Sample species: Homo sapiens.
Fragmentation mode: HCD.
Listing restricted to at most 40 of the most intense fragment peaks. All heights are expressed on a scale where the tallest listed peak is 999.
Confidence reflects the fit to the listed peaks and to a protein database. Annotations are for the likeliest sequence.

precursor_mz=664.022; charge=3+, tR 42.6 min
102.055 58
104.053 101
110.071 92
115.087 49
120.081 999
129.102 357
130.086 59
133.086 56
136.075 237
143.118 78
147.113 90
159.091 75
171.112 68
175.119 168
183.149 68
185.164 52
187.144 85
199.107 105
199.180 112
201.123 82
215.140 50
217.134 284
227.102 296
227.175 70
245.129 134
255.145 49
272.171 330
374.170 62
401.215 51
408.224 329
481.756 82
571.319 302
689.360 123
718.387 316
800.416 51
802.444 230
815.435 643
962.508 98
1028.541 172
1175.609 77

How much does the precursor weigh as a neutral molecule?
First m/z − 1.00728, then × 3: 1989.044 Da.

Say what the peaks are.
175.119 -> y1 +R | 272.171 -> y2 +P | 401.215 -> y3 +E | 571.319 -> y5 +GL | 718.387 -> y6 +F | 815.435 -> y7 +P | 408.224 -> y7(2+) | 962.508 -> y8 +F | 481.756 -> y8(2+) | 689.360 -> b6 | 802.444 -> b7 +L | 1028.541 -> b9 +PE | 1175.609 -> b10 +F | 255.145 -> y2-17 | 120.081 -> b2-18(2+) | 143.118 -> internal GL-28 | 171.112 -> internal GL | 199.107 -> internal PE-28 | 217.134 -> internal FP-28 | 227.102 -> internal PE | 245.129 -> internal FP | 374.170 -> internal PEF | 102.055 -> E immonium

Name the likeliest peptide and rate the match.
{"KQGFIDLPEFPFGLEPR": "very strong, 99%"}

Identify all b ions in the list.
b6, b7, b9 and b10.